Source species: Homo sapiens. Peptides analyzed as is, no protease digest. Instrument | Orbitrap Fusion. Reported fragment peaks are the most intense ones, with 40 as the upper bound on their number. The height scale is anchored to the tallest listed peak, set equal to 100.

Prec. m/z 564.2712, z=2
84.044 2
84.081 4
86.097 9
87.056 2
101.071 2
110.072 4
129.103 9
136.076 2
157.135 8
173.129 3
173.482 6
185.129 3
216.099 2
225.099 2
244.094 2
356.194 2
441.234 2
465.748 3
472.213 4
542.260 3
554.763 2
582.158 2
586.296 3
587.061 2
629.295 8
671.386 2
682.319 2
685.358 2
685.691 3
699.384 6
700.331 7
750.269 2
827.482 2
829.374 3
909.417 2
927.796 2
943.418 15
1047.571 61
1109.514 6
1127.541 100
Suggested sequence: ALNEASGEHSL
Conf.: near certain
Mods: none; Elemental formula: C46H74N14O19; Monoisotopic mass: 1126.5255 Da; Share of listed intensity explained: 58%; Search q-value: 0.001; Measured neutral mass: 1126.528 Da
Fragment annotation:
84.044 2 imm. E-H2O
84.081 4 ?
86.097 9 imm. L/I
87.056 2 imm. N
101.071 2 ?
110.072 4 imm. H
129.103 9 ?
136.076 2 ?
157.135 8 a2
173.129 3 ?
173.482 6 ?
185.129 3 b2
216.099 2 internal ASG
225.099 2 ?
244.094 2 ?
356.194 2 y3
441.234 2 ?
465.748 3 ?
472.213 4 y9++
542.260 3 y5
554.763 2 ?
582.158 2 ?
586.296 3 b6
587.061 2 ?
629.295 8 y6
671.386 2 ?
682.319 2 y7-H2O
685.358 2 ?
685.691 3 ?
699.384 6 ?
700.331 7 y7
750.269 2 ?
827.482 2 ?
829.374 3 y8
909.417 2 b9
927.796 2 ?
943.418 15 y9
1047.571 61 ?
1109.514 6 ?
1127.541 100 precursor